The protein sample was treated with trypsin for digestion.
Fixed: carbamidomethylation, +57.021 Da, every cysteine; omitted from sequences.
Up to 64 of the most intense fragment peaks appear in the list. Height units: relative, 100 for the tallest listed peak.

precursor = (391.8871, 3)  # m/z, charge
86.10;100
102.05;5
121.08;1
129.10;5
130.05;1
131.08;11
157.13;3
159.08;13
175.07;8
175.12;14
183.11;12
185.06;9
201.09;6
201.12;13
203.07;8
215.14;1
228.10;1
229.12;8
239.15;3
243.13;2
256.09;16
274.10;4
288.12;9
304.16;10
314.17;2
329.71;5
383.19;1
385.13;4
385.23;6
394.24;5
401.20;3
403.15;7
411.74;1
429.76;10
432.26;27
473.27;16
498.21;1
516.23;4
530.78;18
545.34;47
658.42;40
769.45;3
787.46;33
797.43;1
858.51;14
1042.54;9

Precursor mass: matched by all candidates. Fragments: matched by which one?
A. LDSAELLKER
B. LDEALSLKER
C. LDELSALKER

A

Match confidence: secure
What each peak is: imm L/I (86.10), y4 (545.34), y5 (658.42), y6 (787.46), y3 (432.26), y9++ (530.78), int. DSA-H2O (256.09), y8++ (473.27), y1 (175.12), y7 (858.51), a2 (201.12), int. SA (159.08), int. SA-CO (131.08), y2 (304.16), y7++ (429.76), int. SAE (288.12), int. DS-H2O (185.06), y9-H2O (1042.54), int. DS-CO (175.07), b2 (229.12), int. DS (203.07), int. DSAE (403.15), y6-H2O++ (385.23), int. AE (201.09), y6++ (394.24), y5++ (329.71), imm E (102.05), int. DSA (274.10), b5 (516.23), y6-H2O (769.45), int. SAEL (401.20), int. AEL (314.17), int. EL (243.13), int. EL-CO (215.14)